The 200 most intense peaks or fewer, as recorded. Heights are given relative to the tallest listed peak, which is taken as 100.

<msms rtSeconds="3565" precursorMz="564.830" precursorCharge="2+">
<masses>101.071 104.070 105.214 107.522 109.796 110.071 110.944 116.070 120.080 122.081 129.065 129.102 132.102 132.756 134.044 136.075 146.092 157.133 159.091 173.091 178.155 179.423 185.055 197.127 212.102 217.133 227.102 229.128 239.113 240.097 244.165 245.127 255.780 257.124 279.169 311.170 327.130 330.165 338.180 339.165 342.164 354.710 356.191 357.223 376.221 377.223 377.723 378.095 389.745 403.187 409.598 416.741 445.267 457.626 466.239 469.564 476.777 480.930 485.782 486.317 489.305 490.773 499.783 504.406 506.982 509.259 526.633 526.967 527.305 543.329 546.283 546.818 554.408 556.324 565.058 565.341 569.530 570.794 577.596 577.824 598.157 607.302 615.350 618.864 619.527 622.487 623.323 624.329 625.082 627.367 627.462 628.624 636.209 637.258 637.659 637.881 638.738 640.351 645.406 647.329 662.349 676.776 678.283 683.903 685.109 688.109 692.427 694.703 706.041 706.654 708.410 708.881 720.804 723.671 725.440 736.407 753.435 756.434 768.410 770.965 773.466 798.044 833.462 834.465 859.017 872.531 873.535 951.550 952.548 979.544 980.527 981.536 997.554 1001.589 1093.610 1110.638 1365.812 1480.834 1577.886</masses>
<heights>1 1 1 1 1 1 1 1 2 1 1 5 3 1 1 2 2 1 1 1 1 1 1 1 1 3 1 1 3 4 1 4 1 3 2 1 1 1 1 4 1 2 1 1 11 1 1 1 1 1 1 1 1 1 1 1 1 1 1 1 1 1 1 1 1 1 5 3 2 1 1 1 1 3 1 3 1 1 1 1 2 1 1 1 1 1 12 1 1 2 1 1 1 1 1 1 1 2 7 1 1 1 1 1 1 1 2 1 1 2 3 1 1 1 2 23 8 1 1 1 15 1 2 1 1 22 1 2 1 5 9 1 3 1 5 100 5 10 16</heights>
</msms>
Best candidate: QQVQRLPFL
Match confidence: 99%
Modified residues: none | Elemental formula: C52H85N15O13 | Theoretical neutral mass: 1127.6451 Da | Bond coverage: 7 of 8 | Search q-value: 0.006 | Protein: Proteasome maturation protein (POMP, Q3SZV5) | Location: 87-95 | Species: Bos taurus
Peaks accounted for: 132.102 is y1, 279.169 is y2, 376.221 is y3, 489.305 is y4, 645.406 is y5, 773.466 is y6, 872.531 is y7, 257.124 is b2, 356.191 is b3, 640.351 is b5, 753.435 is b6, 997.554 is b8, 756.434 is y6-NH3, 239.113 is b2-H2O, 240.097 is b2-NH3, 338.180 is b3-H2O, 339.165 is b3-NH3, 466.239 is b4-H2O, 623.323 is b5-NH3, 736.407 is b6-NH3, 833.462 is b7-NH3, 416.741 is b7-H2O++, 979.544 is b8-H2O, 980.527 is b8-NH3, 101.071 is a1, 229.128 is a2, 725.440 is a6, 217.133 is internal PF-CO, 245.127 is internal PF, 120.080 is F immonium, 377.223 is y3 iso1, 624.329 is b5-NH3 iso1, 834.465 is b7-NH3 iso1, 873.535 is y7 iso1, 981.536 is b8-NH3 iso1

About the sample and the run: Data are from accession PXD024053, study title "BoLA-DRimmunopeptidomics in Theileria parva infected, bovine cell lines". Sample origin: Bos taurus. Peptides analyzed as is, no protease digest.